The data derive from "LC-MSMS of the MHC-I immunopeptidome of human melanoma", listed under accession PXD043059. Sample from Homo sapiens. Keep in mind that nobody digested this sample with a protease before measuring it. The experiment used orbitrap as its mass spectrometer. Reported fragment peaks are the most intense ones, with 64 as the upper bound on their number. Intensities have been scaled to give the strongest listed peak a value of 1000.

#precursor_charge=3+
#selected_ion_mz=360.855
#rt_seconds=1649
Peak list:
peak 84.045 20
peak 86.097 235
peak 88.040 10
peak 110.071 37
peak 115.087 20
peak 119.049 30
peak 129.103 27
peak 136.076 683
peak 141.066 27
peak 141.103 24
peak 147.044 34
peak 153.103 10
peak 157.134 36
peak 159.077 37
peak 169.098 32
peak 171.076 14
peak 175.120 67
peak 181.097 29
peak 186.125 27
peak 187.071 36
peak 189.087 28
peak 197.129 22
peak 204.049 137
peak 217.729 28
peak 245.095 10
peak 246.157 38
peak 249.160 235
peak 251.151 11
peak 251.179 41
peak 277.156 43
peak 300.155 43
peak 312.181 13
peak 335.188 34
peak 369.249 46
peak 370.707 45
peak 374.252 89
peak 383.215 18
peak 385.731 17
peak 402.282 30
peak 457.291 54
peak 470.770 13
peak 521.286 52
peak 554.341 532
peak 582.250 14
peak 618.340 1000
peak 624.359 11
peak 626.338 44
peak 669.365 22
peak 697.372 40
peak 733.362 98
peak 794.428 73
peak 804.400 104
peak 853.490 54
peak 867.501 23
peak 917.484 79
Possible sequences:
1. YLADPM[Oxidation]KAR (prob. 99%)
Mods: oxidation on M6
Chemical formula: C47H77N13O14S
Matched intensity: 77%
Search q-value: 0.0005
Protein match: Signal recognition particle 9 kDa protein (SRP9, P49458)
Taxon: Homo sapiens
Neutral mass: 1079.543 Da
Residues the ladder does not order: none
Annotated peaks: 175.120 (y1), 246.157 (y2), 374.252 (y3), 521.286 (y4), 618.340 (y5), 733.362 (y6), 804.400 (y7), 917.484 (y8), 277.156 (b2), 457.291 (y4-CH4SO), 554.341 (y5-CH4SO), 669.365 (y6-CH4SO), 853.490 (y8-CH4SO), 249.160 (a2), 159.077 (int(AD-CO)), 187.071 (int(AD)), 245.095 (int(PM[Oxidation])), 300.155 (int(LAD)), 86.097 (imm. L/I), 88.040 (imm. D), 136.076 (imm. Y)